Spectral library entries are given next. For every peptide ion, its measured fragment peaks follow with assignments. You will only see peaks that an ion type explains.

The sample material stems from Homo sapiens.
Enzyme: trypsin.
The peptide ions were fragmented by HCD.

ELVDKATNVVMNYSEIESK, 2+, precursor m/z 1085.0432
    129.102: 999 (y(1)-H2O)
    130.086: 92 (y(1)-NH3)
    136.076: 119 (immonium Y)
    147.113: 316 (y(1))
    215.102: 73 (internal VD)
    215.139: 448 (a(2))
    216.135: 109 (y(2)-H2O)
    234.145: 563 (y(2))
    243.134: 418 (b(2))
    244.130: 333 (internal DK)
    324.193: 119 (b(3)-H2O)
    343.199: 93 (internal VDK)
    345.176: 298 (y(3)-H2O)
    363.187: 169 (y(3))
    380.142: 107 (internal YSE)
    476.271: 302 (y(4))
    585.325: 87 (b(5))
    605.314: 124 (y(5))
    638.352: 332 (b(6)-H2O)
    656.361: 347 (b(6))
    692.346: 364 (y(6))
    757.409: 90 (b(7))
    855.409: 149 (y(7))
    856.927: 292 (y(15)++)
    871.449: 110 (b(8))
    969.447: 344 (y(8))
    1100.484: 485 (y(9))
    1584.753: 480 (y(14))
ID confidence: 0.99